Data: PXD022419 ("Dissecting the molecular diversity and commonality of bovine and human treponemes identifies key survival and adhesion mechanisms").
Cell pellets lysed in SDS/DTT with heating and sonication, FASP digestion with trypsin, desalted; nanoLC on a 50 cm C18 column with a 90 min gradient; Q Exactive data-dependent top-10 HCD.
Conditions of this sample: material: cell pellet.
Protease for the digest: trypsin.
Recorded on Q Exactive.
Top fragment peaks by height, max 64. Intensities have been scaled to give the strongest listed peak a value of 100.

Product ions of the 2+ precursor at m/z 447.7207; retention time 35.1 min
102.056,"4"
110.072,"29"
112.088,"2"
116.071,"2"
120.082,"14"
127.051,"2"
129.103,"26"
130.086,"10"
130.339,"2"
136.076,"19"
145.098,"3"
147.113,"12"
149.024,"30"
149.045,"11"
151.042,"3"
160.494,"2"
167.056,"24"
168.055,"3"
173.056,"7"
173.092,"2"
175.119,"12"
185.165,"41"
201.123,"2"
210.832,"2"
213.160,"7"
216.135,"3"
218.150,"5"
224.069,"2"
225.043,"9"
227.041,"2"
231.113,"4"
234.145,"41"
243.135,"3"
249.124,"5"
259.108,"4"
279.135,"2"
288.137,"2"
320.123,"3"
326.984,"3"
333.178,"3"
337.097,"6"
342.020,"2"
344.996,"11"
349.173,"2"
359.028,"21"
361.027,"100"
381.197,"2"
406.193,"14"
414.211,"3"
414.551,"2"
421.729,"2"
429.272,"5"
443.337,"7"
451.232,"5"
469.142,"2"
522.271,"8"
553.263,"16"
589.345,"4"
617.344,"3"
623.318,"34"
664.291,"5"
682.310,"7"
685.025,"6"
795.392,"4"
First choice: DGVTAFER
Estimated probability: 90%
Alternatives: none close
Modified residues: none
Mass error: +2.8 ppm
Bonds covered: 5 of 7
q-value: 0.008
Source protein: Rhodanese domain-containing protein (HMPREF9195_01707, A0AA87NT87)
Location: 213-220
Observed mass: 893.427 Da
Annotated peaks: 175.119 y1, 451.232 y3, 522.271 y4, 623.318 y5, 173.056 b2, 381.197 y7-18(2+), 102.056 Imm-E, 112.088 Imm-R-17, 120.082 Imm-F
Likely co-fragmented peptide: VLEFGDSK (2+, m/z 447.73): 147.113 y1, 213.160 b2, 234.145 y2, 349.173 y3, 406.193 y4, 553.263 y5, 682.310 y6, 795.392 y7